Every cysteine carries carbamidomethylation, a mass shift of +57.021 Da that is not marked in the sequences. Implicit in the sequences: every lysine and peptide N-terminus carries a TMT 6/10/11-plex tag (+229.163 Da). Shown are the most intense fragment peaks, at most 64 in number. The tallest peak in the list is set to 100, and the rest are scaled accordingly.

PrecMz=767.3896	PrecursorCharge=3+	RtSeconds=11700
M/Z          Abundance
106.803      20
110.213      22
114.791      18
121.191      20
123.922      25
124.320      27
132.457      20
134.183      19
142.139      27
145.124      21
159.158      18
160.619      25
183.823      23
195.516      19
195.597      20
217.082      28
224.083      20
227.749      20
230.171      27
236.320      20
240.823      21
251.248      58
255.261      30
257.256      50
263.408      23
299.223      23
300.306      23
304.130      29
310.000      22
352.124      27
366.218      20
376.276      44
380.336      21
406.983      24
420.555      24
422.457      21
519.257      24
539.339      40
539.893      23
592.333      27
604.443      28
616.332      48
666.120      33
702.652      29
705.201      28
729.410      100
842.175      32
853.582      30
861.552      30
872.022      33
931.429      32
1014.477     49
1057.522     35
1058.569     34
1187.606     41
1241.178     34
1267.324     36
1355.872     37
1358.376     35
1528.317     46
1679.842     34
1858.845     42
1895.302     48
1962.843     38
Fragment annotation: y1 376.276 | y2 539.339 | y6 1014.477 | b3 616.332 | b4 729.410 | b7 1058.569 | b8 1187.606 | cleaved tag 230.171
Possible identities:
* WAELITDEVADECYK | 0.99
Modifications: only the fixed ones
Monoisotopic mass: 2299.1448 Da
Precursor error: +0.9 ppm
Share of listed intensity explained: 20%
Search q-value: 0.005
Species: Mytilus galloprovincialis
Measured neutral mass: 2299.147 Da
Residues the ladder does not order: W1-E3, I5-D7, A10-C13

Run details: Species: Mytilus galloprovincialis. Experimental condition: run type: fraction series; material: gills; mixed conditions: control, solvent control (acetone) and TDCPP 10 µg/L at 7 and 28 days; extract: high pH reversed-phase peptide fraction; fraction: fraction 4. Protease: trypsin. Instrument: LTQ Orbitrap Elite.